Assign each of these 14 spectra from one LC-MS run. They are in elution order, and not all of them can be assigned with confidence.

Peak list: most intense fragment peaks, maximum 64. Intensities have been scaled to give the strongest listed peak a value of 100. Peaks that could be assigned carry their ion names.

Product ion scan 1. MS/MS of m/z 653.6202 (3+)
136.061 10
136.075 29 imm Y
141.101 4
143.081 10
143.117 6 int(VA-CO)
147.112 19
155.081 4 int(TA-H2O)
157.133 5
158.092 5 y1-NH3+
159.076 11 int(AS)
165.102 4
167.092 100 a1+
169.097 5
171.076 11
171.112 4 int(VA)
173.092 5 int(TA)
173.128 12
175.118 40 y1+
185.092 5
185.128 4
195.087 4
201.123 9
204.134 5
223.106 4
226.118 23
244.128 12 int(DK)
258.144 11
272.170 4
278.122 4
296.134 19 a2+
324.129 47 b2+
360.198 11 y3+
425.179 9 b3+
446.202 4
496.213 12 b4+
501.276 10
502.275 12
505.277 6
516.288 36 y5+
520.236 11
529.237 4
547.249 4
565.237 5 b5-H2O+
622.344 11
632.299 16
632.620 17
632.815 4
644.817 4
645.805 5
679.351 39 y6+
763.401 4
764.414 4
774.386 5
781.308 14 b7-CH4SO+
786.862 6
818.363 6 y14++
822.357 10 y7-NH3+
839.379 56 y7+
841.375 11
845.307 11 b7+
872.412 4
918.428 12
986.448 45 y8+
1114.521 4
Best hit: H(+57.02)ETASM(+15.99)DKFC(+57.02)YGVANR (0.50) / (+57.02)-HETASM(+15.99)DKFC(+57.02)YGVANR (0.30) / HE(+57.02)TASM(+15.99)DKFC(+57.02)YGVANR (0.10)
The site of the modification is ambiguous.
Measured neutral mass: 1957.839 Da

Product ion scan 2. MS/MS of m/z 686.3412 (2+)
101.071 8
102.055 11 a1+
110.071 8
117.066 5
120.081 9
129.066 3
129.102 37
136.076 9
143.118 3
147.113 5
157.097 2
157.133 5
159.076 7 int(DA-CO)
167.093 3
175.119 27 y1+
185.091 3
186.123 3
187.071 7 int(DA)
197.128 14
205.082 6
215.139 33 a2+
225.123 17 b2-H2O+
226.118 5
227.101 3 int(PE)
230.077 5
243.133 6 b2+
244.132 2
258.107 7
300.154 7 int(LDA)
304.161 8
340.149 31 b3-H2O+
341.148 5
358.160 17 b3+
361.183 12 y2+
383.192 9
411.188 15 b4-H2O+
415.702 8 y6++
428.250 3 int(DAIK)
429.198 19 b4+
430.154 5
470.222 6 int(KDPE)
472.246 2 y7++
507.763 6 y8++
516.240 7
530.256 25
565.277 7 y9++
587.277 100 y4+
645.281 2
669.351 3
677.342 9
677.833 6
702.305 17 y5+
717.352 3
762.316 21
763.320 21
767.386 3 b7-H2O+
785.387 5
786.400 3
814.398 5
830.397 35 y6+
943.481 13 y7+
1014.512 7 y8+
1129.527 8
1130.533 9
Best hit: ELDAIKDPEE(+57.02)R (0.40) / ELDAIKDPE(+57.02)ER (0.35) / none of these (0.25)
The site of the modification is ambiguous.
Measured neutral mass: 1370.668 Da

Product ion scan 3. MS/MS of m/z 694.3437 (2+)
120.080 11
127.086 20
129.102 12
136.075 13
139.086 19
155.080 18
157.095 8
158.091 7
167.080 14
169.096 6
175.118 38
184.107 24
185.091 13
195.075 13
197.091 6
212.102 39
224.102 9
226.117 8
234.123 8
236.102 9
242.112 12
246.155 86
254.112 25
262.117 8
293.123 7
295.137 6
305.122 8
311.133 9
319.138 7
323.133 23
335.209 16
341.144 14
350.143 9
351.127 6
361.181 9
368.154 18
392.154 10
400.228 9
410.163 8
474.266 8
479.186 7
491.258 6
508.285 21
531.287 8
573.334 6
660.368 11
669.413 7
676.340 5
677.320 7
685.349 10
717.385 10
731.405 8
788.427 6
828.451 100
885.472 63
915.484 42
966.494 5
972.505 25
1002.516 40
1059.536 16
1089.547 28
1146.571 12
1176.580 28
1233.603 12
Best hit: unassigned
Measured neutral mass: 1386.673 Da

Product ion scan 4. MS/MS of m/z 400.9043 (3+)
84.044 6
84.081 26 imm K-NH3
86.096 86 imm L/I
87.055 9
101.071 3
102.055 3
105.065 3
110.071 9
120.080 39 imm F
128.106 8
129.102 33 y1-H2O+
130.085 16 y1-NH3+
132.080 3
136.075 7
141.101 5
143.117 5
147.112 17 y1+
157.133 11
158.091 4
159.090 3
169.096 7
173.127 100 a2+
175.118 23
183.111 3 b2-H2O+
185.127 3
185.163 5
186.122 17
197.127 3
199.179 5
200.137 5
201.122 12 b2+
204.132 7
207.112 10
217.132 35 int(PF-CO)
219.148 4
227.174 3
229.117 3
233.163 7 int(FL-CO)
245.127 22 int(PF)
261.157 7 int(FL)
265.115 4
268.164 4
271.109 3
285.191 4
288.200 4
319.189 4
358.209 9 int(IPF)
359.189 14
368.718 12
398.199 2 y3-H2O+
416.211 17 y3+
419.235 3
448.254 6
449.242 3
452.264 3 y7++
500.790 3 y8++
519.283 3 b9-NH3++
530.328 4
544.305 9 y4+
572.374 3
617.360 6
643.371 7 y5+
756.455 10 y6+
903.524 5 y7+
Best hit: SIPFLVKPD(+57.02)K (0.70) / none of these (0.30)
Measured neutral mass: 1199.691 Da

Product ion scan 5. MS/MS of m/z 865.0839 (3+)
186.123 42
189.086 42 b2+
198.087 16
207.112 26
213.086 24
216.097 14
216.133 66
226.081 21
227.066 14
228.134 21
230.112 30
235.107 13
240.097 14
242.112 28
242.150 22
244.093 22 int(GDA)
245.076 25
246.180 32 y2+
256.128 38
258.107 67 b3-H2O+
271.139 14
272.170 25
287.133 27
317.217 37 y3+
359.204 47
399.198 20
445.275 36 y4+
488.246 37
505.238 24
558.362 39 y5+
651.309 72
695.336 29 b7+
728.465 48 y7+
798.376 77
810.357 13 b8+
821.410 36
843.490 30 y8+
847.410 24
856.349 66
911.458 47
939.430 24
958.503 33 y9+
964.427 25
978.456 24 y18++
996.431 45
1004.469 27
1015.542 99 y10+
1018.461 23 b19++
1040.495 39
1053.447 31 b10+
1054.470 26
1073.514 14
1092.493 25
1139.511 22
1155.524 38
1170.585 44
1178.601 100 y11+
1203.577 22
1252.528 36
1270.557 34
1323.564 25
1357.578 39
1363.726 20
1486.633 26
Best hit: STSFSKGDAD(+57.02)FSKYGDDGILQAVK (0.35) / STSFSKGDADFSK(+57.02)YGDDGILQAVK (0.35) / none of these (0.30)
The site of the modification is ambiguous.
Measured neutral mass: 2592.230 Da

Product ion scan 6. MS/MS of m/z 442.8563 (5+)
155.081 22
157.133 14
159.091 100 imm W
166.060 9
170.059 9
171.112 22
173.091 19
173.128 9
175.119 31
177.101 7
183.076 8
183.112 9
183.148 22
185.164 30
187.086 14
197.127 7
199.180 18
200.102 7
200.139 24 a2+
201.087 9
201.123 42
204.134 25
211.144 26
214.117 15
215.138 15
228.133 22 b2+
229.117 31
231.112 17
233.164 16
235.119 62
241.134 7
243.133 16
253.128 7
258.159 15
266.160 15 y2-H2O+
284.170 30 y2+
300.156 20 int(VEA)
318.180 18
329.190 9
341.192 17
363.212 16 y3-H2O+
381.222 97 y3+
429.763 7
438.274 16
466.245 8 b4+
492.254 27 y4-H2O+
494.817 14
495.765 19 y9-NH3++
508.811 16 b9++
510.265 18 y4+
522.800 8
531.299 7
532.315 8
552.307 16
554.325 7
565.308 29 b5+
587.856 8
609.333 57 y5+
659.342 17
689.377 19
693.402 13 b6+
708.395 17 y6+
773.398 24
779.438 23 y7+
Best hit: LNTHVKPLIWVEAVVEPHK with an M+1 precursor (0.99)
Matched intensity: 42%
Measured neutral mass: 2209.245 Da (M+1 peak)

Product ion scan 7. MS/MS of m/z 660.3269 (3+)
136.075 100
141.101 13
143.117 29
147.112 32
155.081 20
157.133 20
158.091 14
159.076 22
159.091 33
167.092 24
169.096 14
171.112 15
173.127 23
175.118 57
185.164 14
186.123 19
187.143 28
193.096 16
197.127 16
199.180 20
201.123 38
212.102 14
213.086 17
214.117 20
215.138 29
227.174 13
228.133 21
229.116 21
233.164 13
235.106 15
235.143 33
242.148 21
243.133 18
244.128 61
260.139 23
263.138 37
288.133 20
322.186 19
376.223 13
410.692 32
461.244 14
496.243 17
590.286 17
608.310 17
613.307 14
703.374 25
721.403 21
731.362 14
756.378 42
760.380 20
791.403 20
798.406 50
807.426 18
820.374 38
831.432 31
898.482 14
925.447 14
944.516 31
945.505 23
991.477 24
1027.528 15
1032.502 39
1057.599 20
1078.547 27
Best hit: none found
Measured neutral mass: 1977.959 Da

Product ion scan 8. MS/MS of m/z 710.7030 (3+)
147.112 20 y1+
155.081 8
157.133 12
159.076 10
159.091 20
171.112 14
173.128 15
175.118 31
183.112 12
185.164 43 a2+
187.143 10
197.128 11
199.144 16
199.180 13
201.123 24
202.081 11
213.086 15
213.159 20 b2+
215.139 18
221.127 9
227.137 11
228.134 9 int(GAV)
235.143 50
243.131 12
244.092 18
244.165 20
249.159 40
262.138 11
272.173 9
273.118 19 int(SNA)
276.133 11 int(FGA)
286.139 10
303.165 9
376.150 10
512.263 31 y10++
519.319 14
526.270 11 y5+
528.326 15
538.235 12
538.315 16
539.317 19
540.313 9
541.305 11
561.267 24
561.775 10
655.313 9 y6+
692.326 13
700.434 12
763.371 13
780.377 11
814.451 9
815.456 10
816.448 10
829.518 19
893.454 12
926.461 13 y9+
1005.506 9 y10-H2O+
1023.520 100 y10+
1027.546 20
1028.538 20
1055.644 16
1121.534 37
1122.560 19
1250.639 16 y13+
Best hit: VLSNAFTFGAVPSAIEH(+57.02)AGGK (0.35) / none of these (0.65)
Measured neutral mass: 2129.087 Da

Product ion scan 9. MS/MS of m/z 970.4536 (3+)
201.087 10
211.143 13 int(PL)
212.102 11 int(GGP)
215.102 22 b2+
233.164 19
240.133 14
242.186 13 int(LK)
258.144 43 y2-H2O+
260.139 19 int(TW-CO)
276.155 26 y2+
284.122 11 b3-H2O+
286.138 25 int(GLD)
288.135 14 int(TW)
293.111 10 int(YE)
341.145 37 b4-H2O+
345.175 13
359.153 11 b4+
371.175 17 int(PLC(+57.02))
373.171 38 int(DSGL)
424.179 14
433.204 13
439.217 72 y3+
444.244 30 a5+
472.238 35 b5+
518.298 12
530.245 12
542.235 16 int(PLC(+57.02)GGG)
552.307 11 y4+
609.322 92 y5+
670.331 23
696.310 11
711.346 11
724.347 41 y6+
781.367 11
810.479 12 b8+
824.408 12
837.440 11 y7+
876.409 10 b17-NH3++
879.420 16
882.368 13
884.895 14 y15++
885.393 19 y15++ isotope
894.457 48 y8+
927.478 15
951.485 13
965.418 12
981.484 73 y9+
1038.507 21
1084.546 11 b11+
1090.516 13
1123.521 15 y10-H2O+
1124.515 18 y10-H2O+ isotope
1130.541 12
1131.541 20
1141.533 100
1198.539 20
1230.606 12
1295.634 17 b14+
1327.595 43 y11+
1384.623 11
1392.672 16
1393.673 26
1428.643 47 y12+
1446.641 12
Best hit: VDSGLKPLC(+57.02)GGGPGE(+57.02)TWC(+57.02)SGLDGLYEK (0.75) / none of these (0.25)
Measured neutral mass: 2908.339 Da

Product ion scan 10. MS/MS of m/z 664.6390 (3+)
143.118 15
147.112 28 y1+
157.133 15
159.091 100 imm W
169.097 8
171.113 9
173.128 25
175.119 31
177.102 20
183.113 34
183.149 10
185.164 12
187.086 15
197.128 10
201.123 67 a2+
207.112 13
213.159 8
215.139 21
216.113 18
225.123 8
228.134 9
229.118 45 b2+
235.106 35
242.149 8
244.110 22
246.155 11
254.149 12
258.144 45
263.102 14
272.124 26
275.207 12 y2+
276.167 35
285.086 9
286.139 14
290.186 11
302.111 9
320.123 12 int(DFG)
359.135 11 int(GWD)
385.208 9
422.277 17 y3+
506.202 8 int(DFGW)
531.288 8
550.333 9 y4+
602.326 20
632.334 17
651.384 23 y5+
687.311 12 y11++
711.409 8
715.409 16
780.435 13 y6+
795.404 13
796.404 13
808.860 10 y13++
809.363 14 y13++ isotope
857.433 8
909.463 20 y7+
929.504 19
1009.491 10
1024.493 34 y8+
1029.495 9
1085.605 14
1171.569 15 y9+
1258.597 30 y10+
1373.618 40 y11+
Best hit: IDFGWDSFDEETQFKK (0.99)
Precursor error: +0.1 ppm
Matched intensity: 43%
Measured neutral mass: 1990.895 Da

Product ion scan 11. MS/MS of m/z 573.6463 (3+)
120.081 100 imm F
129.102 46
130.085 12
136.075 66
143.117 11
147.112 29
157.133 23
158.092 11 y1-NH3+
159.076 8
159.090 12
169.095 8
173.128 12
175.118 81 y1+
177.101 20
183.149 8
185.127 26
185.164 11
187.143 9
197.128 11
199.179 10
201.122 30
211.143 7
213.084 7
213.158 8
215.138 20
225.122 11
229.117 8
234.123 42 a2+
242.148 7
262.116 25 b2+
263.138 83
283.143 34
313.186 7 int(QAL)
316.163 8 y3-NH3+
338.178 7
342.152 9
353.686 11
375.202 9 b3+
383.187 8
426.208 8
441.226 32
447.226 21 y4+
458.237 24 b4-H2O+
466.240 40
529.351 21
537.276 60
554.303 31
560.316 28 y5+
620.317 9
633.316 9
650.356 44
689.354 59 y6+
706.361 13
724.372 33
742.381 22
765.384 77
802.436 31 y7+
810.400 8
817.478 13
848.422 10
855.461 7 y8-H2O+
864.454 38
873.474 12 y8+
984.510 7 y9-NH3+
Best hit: NFITIQQALEINSAR with an M+1 precursor (0.99)
Matched intensity: 31%
Measured neutral mass: 1717.917 Da (M+1 peak)

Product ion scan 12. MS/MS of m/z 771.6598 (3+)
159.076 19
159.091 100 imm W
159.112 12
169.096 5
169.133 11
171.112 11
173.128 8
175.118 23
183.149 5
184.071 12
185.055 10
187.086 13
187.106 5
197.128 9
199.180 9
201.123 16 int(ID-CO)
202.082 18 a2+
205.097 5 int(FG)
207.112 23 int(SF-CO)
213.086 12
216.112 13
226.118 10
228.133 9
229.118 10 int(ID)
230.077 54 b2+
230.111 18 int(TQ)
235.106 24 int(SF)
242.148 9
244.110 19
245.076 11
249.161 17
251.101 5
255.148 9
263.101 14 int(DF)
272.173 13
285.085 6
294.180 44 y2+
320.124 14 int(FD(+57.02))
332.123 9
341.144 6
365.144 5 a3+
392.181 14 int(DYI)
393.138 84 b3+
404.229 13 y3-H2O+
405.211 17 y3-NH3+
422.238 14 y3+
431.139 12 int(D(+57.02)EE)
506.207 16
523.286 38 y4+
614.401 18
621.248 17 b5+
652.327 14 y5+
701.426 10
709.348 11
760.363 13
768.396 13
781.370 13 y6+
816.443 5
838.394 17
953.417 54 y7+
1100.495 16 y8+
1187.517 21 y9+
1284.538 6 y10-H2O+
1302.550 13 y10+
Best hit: NDYIDFGWDSFD(+57.02)EETQFK (0.30) / NDYIDFGWDSFDE(+57.02)ETQFK (0.20) / NDYIDFGWDSFDEE(+57.02)TQFK (0.20) / none of these (0.30)
The site of the modification is ambiguous.
Measured neutral mass: 2311.958 Da

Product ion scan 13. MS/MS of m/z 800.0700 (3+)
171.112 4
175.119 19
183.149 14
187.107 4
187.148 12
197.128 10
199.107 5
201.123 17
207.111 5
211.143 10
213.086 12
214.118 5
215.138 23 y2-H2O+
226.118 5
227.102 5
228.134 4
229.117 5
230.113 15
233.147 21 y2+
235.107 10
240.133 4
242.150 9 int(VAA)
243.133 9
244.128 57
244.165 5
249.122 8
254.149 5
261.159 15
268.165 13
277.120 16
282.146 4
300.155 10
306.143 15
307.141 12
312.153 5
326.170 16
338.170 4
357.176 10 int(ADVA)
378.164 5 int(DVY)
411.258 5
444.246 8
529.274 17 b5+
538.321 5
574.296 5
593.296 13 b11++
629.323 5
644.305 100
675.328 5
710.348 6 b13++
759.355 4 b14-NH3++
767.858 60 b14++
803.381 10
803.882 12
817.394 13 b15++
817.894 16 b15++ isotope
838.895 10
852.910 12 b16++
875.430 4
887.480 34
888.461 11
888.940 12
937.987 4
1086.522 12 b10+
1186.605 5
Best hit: RVSADKGQEDVYADVAALFETL with an M+1 precursor (0.90)
Matched intensity: 27%
Measured neutral mass: 2397.188 Da (M+1 peak)

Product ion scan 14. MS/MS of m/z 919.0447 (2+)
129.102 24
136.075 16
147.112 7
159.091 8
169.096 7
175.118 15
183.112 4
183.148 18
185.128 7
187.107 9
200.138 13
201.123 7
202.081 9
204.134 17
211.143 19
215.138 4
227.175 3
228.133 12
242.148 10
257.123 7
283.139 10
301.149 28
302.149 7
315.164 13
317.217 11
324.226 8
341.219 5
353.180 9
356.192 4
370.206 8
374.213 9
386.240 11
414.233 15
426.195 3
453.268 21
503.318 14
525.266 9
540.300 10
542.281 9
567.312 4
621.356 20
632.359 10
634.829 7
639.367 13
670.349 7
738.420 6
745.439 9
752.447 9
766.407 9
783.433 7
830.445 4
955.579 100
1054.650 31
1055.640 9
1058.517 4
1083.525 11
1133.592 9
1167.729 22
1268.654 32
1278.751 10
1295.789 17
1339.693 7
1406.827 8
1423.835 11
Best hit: none found
Measured neutral mass: 1836.075 Da

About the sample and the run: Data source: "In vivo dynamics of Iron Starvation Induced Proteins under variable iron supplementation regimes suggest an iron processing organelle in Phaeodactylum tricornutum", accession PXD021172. Source species: Phaeodactylum tricornutum. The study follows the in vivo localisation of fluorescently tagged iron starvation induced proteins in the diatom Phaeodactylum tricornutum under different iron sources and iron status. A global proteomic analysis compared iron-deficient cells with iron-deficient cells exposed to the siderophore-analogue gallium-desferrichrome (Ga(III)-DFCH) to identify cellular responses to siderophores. Cleavage enzyme: trypsin. The instrument used was Q Exactive Plus.